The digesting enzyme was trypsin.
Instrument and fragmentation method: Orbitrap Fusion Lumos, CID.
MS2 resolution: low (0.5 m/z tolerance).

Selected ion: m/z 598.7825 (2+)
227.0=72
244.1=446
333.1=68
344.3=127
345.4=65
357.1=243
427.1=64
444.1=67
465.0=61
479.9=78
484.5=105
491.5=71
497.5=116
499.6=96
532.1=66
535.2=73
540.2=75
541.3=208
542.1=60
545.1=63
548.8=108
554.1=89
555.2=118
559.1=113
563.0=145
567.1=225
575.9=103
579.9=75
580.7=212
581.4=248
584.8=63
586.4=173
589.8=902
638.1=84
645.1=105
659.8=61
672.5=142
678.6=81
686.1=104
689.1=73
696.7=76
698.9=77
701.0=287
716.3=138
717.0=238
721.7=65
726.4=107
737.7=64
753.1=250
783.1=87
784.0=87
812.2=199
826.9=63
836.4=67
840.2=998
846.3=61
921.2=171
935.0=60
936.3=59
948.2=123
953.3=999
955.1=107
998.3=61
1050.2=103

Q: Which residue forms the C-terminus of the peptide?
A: Lysine, written K.

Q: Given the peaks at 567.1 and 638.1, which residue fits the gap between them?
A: The gap is 71.0, which matches alanine (A), residue mass 71.0.

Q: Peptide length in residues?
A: A total of 10 residues.

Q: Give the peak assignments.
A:
| m/z | ion |
|---|---|
| 227.0 | b2-NH3 |
| 244.1 | b2 |
| 333.1 | y2 |
| 357.1 | b3 |
| 427.1 | b4-NH3 |
| 444.1 | b4 |
| 532.1 | y9-H2O^2+ |
| 541.3 | y9^2+ |
| 559.1 | b5 |
| 567.1 | y4 |
| 589.8 | precursor-H2O^2+ |
| 638.1 | y5 |
| 689.1 | a7 |
| 717.0 | b7 |
| 753.1 | y6 |
| 840.2 | y7 |
| 846.3 | b8-H2O |
| 936.3 | y8-NH3 |
| 953.3 | y8 |
| 1050.2 | b9 |

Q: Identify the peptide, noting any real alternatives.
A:
1. DQLSDASFWK - 0.99

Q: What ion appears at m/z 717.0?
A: Identity of m/z 717.0: b7 - the first 7 residues (DQLSDAS), charge 1+.